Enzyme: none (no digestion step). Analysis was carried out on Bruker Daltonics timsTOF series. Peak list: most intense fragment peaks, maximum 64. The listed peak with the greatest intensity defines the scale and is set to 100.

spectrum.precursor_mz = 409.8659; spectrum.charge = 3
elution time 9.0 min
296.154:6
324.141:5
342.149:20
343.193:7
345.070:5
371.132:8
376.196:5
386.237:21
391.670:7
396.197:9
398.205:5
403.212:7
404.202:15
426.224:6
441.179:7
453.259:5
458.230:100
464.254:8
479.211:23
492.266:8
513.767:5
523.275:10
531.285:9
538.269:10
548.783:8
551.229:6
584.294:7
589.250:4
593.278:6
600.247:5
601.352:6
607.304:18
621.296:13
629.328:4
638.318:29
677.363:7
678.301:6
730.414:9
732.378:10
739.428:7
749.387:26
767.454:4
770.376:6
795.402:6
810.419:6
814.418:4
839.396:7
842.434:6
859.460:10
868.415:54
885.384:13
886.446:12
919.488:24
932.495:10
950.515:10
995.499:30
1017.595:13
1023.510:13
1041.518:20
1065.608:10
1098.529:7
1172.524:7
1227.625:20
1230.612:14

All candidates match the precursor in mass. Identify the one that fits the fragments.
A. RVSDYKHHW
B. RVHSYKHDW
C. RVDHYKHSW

A, i.e. RVSDYKHHW.

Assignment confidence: 99%
Peak labels:
342.15,y2+ +HW
479.21,y3+ +H
607.30,y4+ +K
770.38,y5+ +Y
885.38,y6+ +D
458.23,b4+
621.30,b5+ +Y
749.39,b6+ +K
886.45,b7+ +H
1023.51,b8+ +H
324.14,y2-H2O+
732.38,b6-NH3+
868.42,b7-H2O+
995.50,a8+
404.20,precursor-NH3+++
403.21,KHH internal